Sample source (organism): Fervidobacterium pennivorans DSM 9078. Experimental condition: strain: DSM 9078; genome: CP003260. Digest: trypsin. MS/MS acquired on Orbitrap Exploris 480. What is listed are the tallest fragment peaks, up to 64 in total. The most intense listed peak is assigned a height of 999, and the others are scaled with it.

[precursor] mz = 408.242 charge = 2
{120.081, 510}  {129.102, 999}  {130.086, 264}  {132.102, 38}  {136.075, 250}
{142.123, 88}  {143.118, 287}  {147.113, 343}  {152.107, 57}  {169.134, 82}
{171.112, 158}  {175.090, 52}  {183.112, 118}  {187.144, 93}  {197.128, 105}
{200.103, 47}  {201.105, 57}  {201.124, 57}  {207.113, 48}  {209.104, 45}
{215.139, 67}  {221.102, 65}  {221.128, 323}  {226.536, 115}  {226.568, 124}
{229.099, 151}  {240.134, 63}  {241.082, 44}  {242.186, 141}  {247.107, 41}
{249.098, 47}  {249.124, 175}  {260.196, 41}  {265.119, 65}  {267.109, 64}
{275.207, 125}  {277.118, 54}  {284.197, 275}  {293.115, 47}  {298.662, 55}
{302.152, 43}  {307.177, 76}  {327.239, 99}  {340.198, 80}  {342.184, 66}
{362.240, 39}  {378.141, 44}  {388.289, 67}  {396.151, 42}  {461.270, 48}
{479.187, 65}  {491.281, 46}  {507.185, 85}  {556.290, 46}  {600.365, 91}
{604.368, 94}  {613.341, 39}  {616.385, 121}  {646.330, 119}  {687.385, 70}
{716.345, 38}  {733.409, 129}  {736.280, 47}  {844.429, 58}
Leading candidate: unknown